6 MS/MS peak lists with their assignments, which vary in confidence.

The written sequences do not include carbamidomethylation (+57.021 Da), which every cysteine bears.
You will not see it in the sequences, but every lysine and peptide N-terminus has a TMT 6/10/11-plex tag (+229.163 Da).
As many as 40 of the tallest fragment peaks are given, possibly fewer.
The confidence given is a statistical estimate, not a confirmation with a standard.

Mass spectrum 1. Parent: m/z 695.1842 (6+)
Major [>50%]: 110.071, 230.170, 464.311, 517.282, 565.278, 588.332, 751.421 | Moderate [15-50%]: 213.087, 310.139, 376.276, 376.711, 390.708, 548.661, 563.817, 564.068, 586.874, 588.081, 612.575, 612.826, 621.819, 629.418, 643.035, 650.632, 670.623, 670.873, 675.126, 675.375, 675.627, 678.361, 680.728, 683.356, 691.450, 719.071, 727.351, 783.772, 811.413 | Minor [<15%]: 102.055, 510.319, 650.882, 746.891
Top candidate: TGEPS[Phospho]PPHDILHEPPDIVS[Phospho]DDEKDHGKK, probability 0.90
PTMs: phosphorylation on S5 and phosphorylation on S19 | Molecular formula: C165[13C]16H287N41[15N]4O62P2 | Explained intensity: 51% | Precursor neutral mass: 4165.062 Da
Fragment ions: {"Imm-H": 110.071, "b9-H3PO4^2+": 565.278, "b3": 517.282, "tag ion": 230.170, "y4^2+": 464.311, "b10-H3PO4^2+": 621.819, "b11-H3PO4^2+": 678.361, "y1": 376.276, "b5-H3PO4": 683.356, "y6-H2O^2+": 691.450, "internal PD": 213.087, "b11^2+": 727.351, "b13-H3PO4^2+": 811.413, "y8^3+": 548.661, "internal PPD": 310.139, "y7^3+": 510.319, "Imm-E": 102.055, "b12-H3PO4^2+": 746.891}

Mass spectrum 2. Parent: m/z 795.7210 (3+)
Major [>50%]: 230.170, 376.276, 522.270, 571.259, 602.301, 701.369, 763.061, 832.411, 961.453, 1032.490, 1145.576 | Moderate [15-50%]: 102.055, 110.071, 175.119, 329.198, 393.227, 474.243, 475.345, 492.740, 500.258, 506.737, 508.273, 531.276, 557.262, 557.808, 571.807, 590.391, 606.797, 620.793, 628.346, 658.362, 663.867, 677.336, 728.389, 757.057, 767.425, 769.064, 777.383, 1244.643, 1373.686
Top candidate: TRTS[Phospho]QEEVLAEMVQGQNR, probability 0.55 or T[Phospho]RTSQEEVLAEMVQGQNR, probability 0.35 or TRT[Phospho]SQEEVLAEMVQGQNR, probability 0.10
Precursor neutral mass: 2384.141 Da
Fragment ions (best match): {"y9": 1032.490, "tag ion": 230.170, "b7^2+": 571.259, "parent-H3PO4^3+": 763.061, "b7-H3PO4^2+": 522.270, "y7": 832.411, "y8": 961.453, "y10": 1145.576, "y6": 701.369, "y5": 602.301, "y1": 175.119, "b8^2+": 620.793, "b8-H3PO4^2+": 571.807, "y4": 474.243, "b11-H3PO4^2+": 728.389, "b4-H3PO4^2+": 329.198, "y11": 1244.643, "b9-H3PO4^2+": 628.346, "b11^2+": 777.383, "b5-H3PO4^2+": 393.227, "b10-H3PO4^2+": 663.867, "b6^2+": 506.737, "y12": 1373.686, "b9^2+": 677.336, "Imm-E": 102.055}

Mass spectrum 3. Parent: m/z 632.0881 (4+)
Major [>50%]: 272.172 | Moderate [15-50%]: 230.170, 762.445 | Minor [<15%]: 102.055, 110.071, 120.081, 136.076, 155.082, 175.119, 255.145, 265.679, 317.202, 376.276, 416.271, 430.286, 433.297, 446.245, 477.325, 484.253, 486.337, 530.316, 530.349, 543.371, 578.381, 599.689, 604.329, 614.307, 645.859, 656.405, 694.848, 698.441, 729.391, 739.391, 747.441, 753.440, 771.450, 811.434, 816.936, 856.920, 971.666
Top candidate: QES[Phospho]FTKEPTSGPPAPGK, probability 0.55 or QESFT[Phospho]KEPTSGPPAPGK, probability 0.35
Precursor neutral mass: 2524.323 Da
Fragment ions (best match): {"tag ion": 230.170, "y3": 530.349, "y1": 376.276, "y3^2+": 265.679, "y2": 433.297, "b7-H3PO4^2+": 645.859, "y5": 698.441, "b11-H3PO4^2+": 816.936, "Imm-F": 120.081, "y2-NH3": 416.271, "b11-H2O^2+": 856.920, "Imm-E": 102.055, "b7^2+": 694.848}

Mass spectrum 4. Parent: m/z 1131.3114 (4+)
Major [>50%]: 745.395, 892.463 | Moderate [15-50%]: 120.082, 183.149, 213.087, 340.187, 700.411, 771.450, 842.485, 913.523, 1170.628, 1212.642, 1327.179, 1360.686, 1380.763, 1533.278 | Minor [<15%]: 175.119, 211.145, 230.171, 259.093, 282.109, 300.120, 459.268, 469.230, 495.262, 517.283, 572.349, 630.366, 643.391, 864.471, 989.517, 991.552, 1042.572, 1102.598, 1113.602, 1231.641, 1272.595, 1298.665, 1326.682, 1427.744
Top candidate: SAELDFPLEEPDSLGGDS[Phospho]GSLDEKDPLGAEAAAGALGQVR, probability 0.40 or SAELDFPLEEPDSLGGDSGS[Phospho]LDEKDPLGAEAAAGALGQVR, probability 0.40 or SAELDFPLEEPDS[Phospho]LGGDSGSLDEKDPLGAEAAAGALGQVR, probability 0.15
Precursor neutral mass: 4521.216 Da
Fragment ions (best match): {"b6": 892.463, "b5": 745.395, "y15": 1380.763, "b10": 1360.686, "y26-H3PO4^2+ isotope": 1327.179, "internal PLE": 340.187, "y7": 700.411, "y9": 842.485, "Imm-F": 120.082, "y8": 771.450, "internal PD": 213.087, "y13": 1170.628, "y10": 913.523, "internal PL-CO": 183.149, "b3": 517.283, "b9": 1231.641, "internal PDS": 300.120, "b8": 1102.598, "y1": 175.119, "y4": 459.268, "internal PLEE": 469.230, "internal PL": 211.145, "b4": 630.366, "y18^2+": 991.552, "tag ion": 230.171, "internal PDS-H2O": 282.109, "internal EE": 259.093, "y26-H3PO4^2+": 1326.682, "b7": 989.517, "y5": 572.349, "y12": 1113.602, "y6": 643.391, "y11": 1042.572, "a6": 864.471}

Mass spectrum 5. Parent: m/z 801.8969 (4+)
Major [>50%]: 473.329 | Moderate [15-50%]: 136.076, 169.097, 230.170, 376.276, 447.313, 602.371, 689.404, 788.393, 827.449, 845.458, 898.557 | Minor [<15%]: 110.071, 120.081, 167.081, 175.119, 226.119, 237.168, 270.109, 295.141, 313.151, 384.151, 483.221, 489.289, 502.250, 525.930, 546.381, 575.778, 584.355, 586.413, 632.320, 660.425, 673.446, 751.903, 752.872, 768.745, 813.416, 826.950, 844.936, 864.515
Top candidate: TASISSS[Phospho]PSEGTPAVGSYGCTPQSLPK, probability 0.45 or TASISS[Phospho]SPSEGTPAVGSYGCTPQSLPK, probability 0.25 or TASISSSPSEGT[Phospho]PAVGSYGCTPQSLPK, probability 0.05 or anything else, probability 0.25
Precursor neutral mass: 3203.558 Da
Fragment ions (best match): {"y2": 473.329, "tag ion": 230.170, "y1": 376.276, "b5": 689.404, "b4": 602.371, "y6": 898.557, "b7-H3PO4": 845.458, "internal PA": 169.097, "Imm-Y": 136.076, "internal PQ": 226.119, "y4": 673.446, "internal PQS-H2O": 295.141, "y3": 586.413, "b3": 489.289, "internal PQS": 313.151, "y2^2+": 237.168, "b4-H2O": 584.355}

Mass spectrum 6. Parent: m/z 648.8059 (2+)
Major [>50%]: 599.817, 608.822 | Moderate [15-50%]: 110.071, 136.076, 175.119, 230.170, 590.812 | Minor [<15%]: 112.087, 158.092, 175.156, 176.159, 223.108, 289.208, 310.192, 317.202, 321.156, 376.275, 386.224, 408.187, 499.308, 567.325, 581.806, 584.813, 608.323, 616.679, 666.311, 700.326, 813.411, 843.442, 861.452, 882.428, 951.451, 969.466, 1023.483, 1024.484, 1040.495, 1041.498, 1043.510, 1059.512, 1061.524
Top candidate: SS[Phospho]ISSTSYR, probability 0.98
PTMs: phosphorylation on S2 | Molecular formula: C48[13C]4H87N13[15N]O22P | Explained intensity: 49% | Precursor neutral mass: 1295.597 Da
Fragment ions: {"parent-H3PO4^2+": 599.817, "tag ion": 230.170, "y1": 175.119, "Imm-Y": 136.076, "b2-H3PO4": 386.224, "y1-NH3": 158.092, "y7": 813.411, "b1": 317.202, "y2-NH3": 321.156, "y6": 700.326, "b3-H3PO4": 499.308, "y8-H3PO4": 882.428, "a1": 289.208, "Imm-R-NH3": 112.087, "b7-H3PO4": 861.452, "y3-NH3": 408.187, "b4-H2O": 666.311}

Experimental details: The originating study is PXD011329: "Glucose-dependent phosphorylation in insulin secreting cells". Taxon: Rattus norvegicus. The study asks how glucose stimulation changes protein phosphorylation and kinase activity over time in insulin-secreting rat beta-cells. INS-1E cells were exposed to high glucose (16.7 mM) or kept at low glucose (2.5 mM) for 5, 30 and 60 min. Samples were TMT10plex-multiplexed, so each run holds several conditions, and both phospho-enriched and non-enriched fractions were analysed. The sample was digested using trypsin. Instrument for these spectra: LTQ Orbitrap Elite.